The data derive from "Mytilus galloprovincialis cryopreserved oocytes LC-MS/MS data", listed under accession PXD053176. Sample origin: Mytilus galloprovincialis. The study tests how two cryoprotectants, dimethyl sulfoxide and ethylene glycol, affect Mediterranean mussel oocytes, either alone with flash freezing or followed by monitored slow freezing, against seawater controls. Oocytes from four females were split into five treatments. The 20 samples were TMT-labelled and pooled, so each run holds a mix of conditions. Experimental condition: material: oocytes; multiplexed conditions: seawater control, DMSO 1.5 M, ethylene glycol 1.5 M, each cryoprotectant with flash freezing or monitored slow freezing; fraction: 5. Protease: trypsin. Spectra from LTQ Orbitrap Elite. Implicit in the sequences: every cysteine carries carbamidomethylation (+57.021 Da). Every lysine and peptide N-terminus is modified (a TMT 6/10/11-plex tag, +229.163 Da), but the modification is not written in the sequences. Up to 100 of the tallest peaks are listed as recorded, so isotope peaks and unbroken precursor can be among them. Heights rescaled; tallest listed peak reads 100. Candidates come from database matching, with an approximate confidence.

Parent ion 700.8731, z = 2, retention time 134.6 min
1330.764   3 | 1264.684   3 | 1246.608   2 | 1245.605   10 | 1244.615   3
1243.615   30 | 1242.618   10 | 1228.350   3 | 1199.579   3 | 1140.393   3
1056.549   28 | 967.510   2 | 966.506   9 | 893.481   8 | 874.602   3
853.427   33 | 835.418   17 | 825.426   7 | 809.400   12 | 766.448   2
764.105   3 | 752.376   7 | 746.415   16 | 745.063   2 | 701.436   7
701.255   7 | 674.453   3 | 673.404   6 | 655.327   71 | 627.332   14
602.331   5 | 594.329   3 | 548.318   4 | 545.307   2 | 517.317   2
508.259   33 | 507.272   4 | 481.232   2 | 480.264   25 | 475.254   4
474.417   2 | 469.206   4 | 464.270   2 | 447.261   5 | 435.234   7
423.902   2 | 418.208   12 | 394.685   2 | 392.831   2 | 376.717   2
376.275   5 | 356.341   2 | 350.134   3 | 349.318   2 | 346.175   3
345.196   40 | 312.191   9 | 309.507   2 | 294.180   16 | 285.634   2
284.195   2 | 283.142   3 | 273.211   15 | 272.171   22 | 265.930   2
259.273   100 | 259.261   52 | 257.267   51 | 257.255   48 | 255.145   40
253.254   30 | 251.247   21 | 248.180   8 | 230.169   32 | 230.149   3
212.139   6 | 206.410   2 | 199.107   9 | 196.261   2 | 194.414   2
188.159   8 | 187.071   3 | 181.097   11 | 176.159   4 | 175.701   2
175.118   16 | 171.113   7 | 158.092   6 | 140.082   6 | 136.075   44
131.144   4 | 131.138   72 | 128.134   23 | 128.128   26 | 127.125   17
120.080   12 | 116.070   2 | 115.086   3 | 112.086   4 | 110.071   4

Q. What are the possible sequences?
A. DYFPTLYPR (very strong)

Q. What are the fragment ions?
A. tag reporter at 131.138; b3 at 655.327; imm(Y) at 136.075; y2-17 at 255.145; b1 at 345.196; b2 at 508.259; b5 at 853.427; tag ion at 230.169; y8 at 1056.549; tag reporter at 128.128; a2 at 480.264; tag reporter at 128.134; y2 at 272.171; tag reporter at 127.125; b5-18 at 835.418; int(PTL-18) at 294.180; y6 at 746.415; y1 at 175.118; a3 at 627.332; imm(F) at 120.080; y3-17 at 418.208; int(PT-18) at 181.097; int(PTL) at 312.191; int(PT) at 199.107; b6 at 966.506; y7 at 893.481; a5 at 825.426; b4 at 752.376; int(PT-28) at 171.113; y3 at 435.234; y1-17 at 158.092; int(PTLY) at 475.254; y4 at 548.318; tag reporter at 131.144; imm(R-17) at 112.086; int(FPT) at 346.175; b6 M+1 at 967.510